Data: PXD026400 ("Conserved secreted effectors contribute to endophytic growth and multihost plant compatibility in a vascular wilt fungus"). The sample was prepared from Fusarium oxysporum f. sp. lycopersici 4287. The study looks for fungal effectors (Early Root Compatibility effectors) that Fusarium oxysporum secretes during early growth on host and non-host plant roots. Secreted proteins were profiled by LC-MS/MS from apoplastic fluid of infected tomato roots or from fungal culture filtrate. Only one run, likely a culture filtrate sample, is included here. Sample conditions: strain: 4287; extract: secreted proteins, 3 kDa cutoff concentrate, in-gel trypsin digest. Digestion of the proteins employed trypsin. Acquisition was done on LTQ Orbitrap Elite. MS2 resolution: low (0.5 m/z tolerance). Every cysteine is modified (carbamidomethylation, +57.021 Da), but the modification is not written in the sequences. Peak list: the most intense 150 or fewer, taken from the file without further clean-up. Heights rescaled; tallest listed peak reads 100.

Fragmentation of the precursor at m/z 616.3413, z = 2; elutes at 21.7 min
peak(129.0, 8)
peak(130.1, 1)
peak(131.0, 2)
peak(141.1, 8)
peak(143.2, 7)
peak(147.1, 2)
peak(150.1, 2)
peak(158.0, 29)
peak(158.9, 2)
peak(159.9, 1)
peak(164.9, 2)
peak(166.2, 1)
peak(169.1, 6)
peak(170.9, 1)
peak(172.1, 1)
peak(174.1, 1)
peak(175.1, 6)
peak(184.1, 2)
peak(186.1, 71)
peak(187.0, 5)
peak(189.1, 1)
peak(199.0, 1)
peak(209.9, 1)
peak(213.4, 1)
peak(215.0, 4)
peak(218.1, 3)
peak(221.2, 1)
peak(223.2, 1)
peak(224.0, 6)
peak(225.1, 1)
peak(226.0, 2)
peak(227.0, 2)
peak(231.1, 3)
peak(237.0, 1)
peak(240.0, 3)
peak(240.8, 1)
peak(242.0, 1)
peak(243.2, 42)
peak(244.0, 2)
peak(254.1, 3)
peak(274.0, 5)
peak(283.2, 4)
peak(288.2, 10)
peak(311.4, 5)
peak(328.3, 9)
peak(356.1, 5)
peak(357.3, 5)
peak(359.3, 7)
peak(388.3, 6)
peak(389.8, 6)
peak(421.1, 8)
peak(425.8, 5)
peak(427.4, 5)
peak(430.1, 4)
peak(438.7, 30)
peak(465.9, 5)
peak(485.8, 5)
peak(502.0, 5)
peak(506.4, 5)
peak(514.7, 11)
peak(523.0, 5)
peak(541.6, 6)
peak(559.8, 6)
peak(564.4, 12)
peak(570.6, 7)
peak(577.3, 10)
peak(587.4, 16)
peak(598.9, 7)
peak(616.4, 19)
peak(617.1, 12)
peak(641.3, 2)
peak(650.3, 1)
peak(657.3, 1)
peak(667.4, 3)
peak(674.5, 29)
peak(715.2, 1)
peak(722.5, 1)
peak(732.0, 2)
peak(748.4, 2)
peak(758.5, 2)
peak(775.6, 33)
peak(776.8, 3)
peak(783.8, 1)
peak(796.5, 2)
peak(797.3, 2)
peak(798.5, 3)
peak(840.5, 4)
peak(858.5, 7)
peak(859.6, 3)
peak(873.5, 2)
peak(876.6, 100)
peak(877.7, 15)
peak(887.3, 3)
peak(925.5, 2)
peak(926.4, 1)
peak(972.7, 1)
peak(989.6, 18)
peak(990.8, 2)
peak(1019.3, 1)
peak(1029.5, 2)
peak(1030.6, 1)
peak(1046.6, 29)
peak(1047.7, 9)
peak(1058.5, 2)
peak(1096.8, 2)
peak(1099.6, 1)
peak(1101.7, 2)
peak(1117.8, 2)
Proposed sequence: NAGITTSGNKLR 0.99
Formula: C50H90N18O18 | Monoisotopic mass: 1230.6680 Da | Error: -0.0 ppm | Backbone bonds with an ion: 9 of 11 | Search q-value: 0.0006 | Protein's organism: Fusarium oxysporum | Measured neutral mass: 1230.668 Da | Residues the ladder does not order: G8-K10
Fragment ions: 158.0 a2 or y1-NH3, 169.1 b2-NH3, 175.1 y1, 186.1 b2, 243.2 b3, 288.2 y2, 328.3 a4, 356.1 b4, 388.3 y7^2+, 438.7 y8^2+, 587.4 y5, 674.5 y6, 775.6 y7, 858.5 y8-H2O, 876.6 y8, 877.7 y8 isotope, 989.6 y9, 1046.6 y10, 1047.7 y10 isotope, 1117.8 y11